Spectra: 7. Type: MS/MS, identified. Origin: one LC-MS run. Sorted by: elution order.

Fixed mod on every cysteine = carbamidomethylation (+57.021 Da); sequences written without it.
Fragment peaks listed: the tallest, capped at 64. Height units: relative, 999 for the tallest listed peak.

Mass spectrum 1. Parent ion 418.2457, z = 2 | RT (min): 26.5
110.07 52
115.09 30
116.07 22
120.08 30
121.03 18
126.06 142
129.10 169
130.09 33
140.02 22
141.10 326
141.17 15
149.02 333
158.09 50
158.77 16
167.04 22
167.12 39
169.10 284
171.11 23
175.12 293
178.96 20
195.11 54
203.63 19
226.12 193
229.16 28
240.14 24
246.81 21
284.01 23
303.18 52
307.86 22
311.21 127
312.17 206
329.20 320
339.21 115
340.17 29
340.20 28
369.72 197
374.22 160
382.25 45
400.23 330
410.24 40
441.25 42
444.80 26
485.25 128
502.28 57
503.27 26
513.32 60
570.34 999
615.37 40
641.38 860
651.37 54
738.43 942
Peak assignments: [(175.12, "y1"), (329.20, "y3"), (400.23, "y4"), (513.32, "y5"), (570.34, "y6"), (641.38, "y7"), (738.43, "y8"), (369.72, "y8²⁺"), (195.11, "b2"), (158.09, "y1-NH3"), (312.17, "y3-NH3"), (167.12, "a2"), (141.10, "internal PA-CO"), (169.10, "internal PA"), (171.11, "internal GL"), (226.12, "internal PAG"), (339.21, "internal PAGL"), (410.24, "internal PAGLA")]
Call: PPAGLAPGR
Assignment confidence: 0.99
Protein match: Neuronal PAS domain-containing protein 1 (NPAS1, Q99742) | Order not fixed by the main ion series: P7-G8

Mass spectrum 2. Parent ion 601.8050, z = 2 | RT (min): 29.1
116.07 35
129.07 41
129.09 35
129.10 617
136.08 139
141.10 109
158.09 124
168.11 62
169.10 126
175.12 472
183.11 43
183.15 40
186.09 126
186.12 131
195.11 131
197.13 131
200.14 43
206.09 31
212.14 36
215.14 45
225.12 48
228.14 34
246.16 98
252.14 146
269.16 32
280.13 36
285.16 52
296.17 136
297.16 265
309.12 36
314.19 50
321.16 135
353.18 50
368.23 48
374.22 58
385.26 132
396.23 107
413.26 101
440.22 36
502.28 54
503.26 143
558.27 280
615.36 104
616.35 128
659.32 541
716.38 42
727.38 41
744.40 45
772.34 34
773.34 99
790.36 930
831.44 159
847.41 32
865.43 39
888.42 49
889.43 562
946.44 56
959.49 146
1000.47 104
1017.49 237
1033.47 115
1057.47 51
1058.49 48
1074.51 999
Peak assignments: [(175.12, "y1"), (558.27, "y4"), (659.32, "y5"), (790.36, "y6"), (889.43, "y7"), (1017.49, "y8"), (1074.51, "y9"), (186.12, "b2"), (314.19, "b3"), (413.26, "b4"), (865.43, "b8"), (158.09, "y1-NH3"), (321.16, "y2-NH3"), (772.34, "y6-H2O"), (1000.47, "y8-NH3"), (168.11, "b2-H2O"), (169.10, "b2-NH3"), (296.17, "b3-H2O"), (297.16, "b3-NH3"), (396.23, "b4-NH3"), (847.41, "b8-H2O"), (385.26, "a4"), (186.09, "internal GQ"), (200.14, "internal QV-CO"), (228.14, "internal QV"), (285.16, "internal GQV"), (136.08, "imm. Y")]
Call: KGQVMTGYYR
Assignment confidence: 0.99
Protein match: Neuronal PAS domain-containing protein 1 (NPAS1, Q99742) | Order not fixed by the main ion series: G7-Y8

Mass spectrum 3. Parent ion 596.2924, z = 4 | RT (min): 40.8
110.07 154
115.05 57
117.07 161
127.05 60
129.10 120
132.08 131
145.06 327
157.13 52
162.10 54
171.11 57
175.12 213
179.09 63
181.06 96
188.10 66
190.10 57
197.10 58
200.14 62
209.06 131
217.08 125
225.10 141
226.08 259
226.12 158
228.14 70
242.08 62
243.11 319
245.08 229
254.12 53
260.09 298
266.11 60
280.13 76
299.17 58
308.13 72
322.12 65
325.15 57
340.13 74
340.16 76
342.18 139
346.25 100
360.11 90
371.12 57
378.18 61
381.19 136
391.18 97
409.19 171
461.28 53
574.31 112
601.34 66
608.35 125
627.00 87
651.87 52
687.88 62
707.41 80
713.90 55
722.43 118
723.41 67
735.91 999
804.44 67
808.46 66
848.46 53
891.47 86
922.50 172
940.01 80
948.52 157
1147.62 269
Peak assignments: [(175.12, "y1"), (722.43, "y6"), (948.52, "y8"), (601.34, "y10²⁺"), (651.87, "y11²⁺"), (735.91, "y13²⁺"), (804.44, "y14²⁺"), (891.47, "y16²⁺"), (940.01, "y17²⁺"), (627.00, "y17³⁺"), (145.06, "b2"), (260.09, "b3"), (127.05, "b2-H2O"), (242.08, "b3-H2O"), (371.12, "b4-H2O"), (117.07, "a2"), (360.11, "internal DED"), (409.19, "internal PSSH"), (110.07, "imm. H")]
Call: SGDEDPSSHPATPRPEFTSVIR
Assignment confidence: 0.99
Protein match: Neuronal PAS domain-containing protein 1 (NPAS1, Q99742) | Order not fixed by the main ion series: S1-G2, E4-D5, P10-A11, P13-R14, P15-E16, F17-I21

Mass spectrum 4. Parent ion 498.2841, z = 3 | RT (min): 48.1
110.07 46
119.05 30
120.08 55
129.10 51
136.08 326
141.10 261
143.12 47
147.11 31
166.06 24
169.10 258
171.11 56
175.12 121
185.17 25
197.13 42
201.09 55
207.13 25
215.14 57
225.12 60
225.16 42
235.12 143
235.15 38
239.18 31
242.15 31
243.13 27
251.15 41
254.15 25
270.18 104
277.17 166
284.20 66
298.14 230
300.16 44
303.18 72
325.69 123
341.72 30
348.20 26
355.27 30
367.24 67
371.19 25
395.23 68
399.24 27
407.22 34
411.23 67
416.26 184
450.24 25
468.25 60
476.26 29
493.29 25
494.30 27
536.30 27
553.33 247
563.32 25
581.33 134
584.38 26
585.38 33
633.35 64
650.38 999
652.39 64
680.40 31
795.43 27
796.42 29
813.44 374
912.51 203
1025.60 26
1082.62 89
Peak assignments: [(175.12, "y1"), (303.18, "y2"), (416.26, "y3"), (553.33, "y4"), (277.17, "y4²⁺"), (650.38, "y5"), (325.69, "y5²⁺"), (813.44, "y6"), (407.22, "y6²⁺"), (912.51, "y7"), (1025.60, "y8"), (1082.62, "y9"), (169.10, "b2"), (298.14, "b3"), (411.23, "b4"), (468.25, "b5"), (581.33, "b6"), (680.40, "b7"), (399.24, "y3-NH3"), (633.35, "y5-NH3"), (796.42, "y6-NH3"), (450.24, "b5-H2O"), (563.32, "b6-H2O"), (141.10, "a2"), (143.12, "internal LG-CO"), (171.11, "internal LG"), (201.09, "internal AE"), (207.13, "internal PH-CO"), (215.14, "internal EL-CO"), (225.12, "internal EL-H2O"), (235.12, "internal PH"), (242.15, "internal LQ"), (243.13, "internal EL"), (251.15, "internal HL"), (270.18, "internal GLV"), (284.20, "internal LGL"), (300.16, "internal ELG"), (348.20, "internal PHL"), (371.19, "internal AELG"), (476.26, "internal PHLQ"), (110.07, "imm. H"), (136.08, "imm. Y")]
Call: PAELGLVYPHLQR
Assignment confidence: 0.99
Protein match: Neuronal PAS domain-containing protein 1 (NPAS1, Q99742) | Order not fixed by the main ion series: P1-A2

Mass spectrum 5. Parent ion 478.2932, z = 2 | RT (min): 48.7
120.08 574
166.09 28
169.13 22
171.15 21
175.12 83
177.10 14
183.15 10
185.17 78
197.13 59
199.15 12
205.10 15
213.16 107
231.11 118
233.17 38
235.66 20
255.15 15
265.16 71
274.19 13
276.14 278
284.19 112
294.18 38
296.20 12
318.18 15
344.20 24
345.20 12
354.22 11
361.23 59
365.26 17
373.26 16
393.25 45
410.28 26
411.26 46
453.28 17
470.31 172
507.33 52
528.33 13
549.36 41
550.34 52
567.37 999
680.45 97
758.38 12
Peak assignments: [(175.12, "y1"), (274.19, "y2"), (373.26, "y3"), (470.31, "y4"), (235.66, "y4²⁺"), (567.37, "y5"), (284.19, "y5²⁺"), (680.45, "y6"), (276.14, "b3"), (453.28, "y4-NH3"), (550.34, "y5-NH3"), (169.13, "internal PV-CO"), (171.15, "internal VV-CO"), (177.10, "internal GF-CO"), (197.13, "internal PV"), (199.15, "internal VV"), (205.10, "internal GF"), (294.18, "internal PPV"), (296.20, "internal PVV"), (318.18, "internal GFL"), (393.25, "internal PPVV"), (120.08, "imm. F")]
Call: AGFLPPVVR
Assignment confidence: 0.99
Protein match: Neuronal PAS domain-containing protein 1 (NPAS1, Q99742) | Order not fixed by the main ion series: A1-F3

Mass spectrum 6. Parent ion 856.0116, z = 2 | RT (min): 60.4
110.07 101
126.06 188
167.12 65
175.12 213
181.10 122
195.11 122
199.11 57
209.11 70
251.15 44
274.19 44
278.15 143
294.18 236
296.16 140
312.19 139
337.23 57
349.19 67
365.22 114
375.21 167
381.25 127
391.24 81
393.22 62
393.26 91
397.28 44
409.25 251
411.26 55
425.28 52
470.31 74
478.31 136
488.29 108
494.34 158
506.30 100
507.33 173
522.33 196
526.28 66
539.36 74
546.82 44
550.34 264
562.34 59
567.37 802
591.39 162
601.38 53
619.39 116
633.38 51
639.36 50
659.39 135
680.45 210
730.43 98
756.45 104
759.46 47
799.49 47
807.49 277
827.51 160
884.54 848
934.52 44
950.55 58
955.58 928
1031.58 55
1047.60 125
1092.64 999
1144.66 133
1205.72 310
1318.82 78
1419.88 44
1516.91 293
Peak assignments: [(175.12, "y1"), (274.19, "y2"), (470.31, "y4"), (567.37, "y5"), (680.45, "y6"), (884.54, "y8"), (955.58, "y9"), (1092.64, "y10"), (546.82, "y10²⁺"), (1205.72, "y11"), (1318.82, "y12"), (1516.91, "y14"), (807.49, "y15²⁺"), (195.11, "b2"), (393.22, "b4"), (506.30, "b5"), (619.39, "b6"), (756.45, "b7"), (1031.58, "b10"), (1144.66, "b11"), (550.34, "y5-NH3"), (375.21, "b4-H2O"), (488.29, "b5-H2O"), (601.38, "b6-H2O"), (167.12, "a2"), (365.22, "a4"), (478.31, "a5"), (591.39, "a6"), (181.10, "internal PT-H2O"), (199.11, "internal PT"), (209.11, "internal HA"), (251.15, "internal LH"), (278.15, "internal PPT-H2O"), (294.18, "internal PPV"), (296.16, "internal PPT"), (312.19, "internal PTL"), (409.25, "internal PPTL"), (425.28, "internal PTLL"), (522.33, "internal PPTLL"), (562.34, "internal PTLLH"), (633.38, "internal PTLLHA"), (659.39, "internal PPTLLH"), (110.07, "imm. H")]
Call: PPPTLLHAGFLPPVVR
Assignment confidence: 0.99
Protein match: Neuronal PAS domain-containing protein 1 (NPAS1, Q99742) | Order not fixed by the main ion series: P3-T4, G9-F10, P13-V14

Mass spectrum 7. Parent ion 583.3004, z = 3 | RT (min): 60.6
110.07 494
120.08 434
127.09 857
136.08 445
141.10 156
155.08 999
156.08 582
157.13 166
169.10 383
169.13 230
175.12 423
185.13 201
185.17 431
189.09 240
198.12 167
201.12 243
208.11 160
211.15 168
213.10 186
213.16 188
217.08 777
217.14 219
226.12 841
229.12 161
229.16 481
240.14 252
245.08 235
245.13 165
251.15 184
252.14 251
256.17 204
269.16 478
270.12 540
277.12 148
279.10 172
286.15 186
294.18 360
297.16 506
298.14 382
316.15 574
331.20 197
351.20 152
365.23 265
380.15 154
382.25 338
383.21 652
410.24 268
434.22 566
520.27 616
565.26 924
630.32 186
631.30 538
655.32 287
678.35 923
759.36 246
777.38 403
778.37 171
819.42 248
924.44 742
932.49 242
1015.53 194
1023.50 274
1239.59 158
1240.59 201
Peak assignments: [(156.08, "y1"), (213.10, "y2"), (270.12, "y3"), (383.21, "y4"), (520.27, "y5"), (777.38, "y7"), (924.44, "y8"), (1023.50, "y9"), (1239.59, "y11"), (155.08, "b2"), (226.12, "b3"), (297.16, "b4"), (410.24, "b5"), (631.30, "y6-NH3"), (316.15, "y6-NH3²⁺"), (759.36, "y7-H2O"), (208.11, "b3-H2O"), (127.09, "a2"), (198.12, "a3"), (269.16, "a4"), (382.25, "a5"), (141.10, "internal PA-CO"), (157.13, "internal AL-CO"), (169.10, "internal PA"), (185.13, "internal AL"), (185.17, "internal LV-CO"), (189.09, "internal SE-CO"), (201.12, "internal EV-CO"), (213.16, "internal LV"), (217.08, "internal SE"), (229.12, "internal EV"), (240.14, "internal PAA"), (251.15, "internal HL"), (256.17, "internal AAL"), (277.12, "internal FE"), (110.07, "imm. H"), (120.08, "imm. F"), (1240.59, "y11 13C")]
Call: GPAALVSEVFEQHLGGH
Assignment confidence: 0.99
Protein match: Neuronal PAS domain-containing protein 1 (NPAS1, Q99742) | Order not fixed by the main ion series: G1-P2, S7-E8, E11-Q12

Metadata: The sample analysed here came from Homo sapiens. These are HCD spectra.